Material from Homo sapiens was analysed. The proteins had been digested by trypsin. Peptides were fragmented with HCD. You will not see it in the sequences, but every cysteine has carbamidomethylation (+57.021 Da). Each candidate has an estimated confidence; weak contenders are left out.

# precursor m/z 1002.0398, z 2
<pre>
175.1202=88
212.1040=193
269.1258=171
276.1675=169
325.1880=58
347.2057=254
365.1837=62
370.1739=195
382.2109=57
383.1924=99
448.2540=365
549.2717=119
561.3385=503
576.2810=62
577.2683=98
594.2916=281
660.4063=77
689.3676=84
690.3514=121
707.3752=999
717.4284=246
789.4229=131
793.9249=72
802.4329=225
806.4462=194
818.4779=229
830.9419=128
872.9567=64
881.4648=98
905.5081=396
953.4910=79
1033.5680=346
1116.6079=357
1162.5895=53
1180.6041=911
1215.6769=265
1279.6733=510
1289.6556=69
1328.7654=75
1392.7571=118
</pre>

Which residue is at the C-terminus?
Arginine, R.

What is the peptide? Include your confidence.
QLTGPNLVM[+15.9949]QSTGVLTATR (99%)

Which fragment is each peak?
175.1202 = y(1); 212.1040 = int(PN); 269.1258 = int(GPN); 276.1675 = y(2); 325.1880 = b(3)-H2O; 347.2057 = y(3); 370.1739 = int(TGPN); 382.2109 = b(4)-H2O; 383.1924 = b(4)-NH3; 448.2540 = y(4); 561.3385 = y(5); 594.2916 = b(6)-NH3; 660.4063 = y(6); 707.3752 = b(7)-NH3; 717.4284 = y(7); 793.9249 = y(15)-NH3++; 802.4329 = y(15)++; 806.4462 = b(8)-NH3; 818.4779 = y(8); 830.9419 = y(16)++; 872.9567 = y(17)-NH3++; 881.4648 = y(17)++; 905.5081 = y(9); 1033.5680 = y(10); 1116.6079 = y(11)-CH4SO; 1162.5895 = y(11)-H2O; 1180.6041 = y(11); 1215.6769 = y(12)-CH4SO; 1279.6733 = y(12); 1328.7654 = y(13)-CH4SO; 1392.7571 = y(13)

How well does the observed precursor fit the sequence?
By calculation the m/z is 1002.0331, which means an error of +6.6 ppm.

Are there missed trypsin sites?
Count: 0.

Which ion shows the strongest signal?
That peak, m/z 707.3752, is b(7)-NH3: the first 7 residues (QLTGPNL), charge 1+ after loss of ammonia.

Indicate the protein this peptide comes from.
Protein EVI2A (EVI2A, P22794), residues 201 to 219.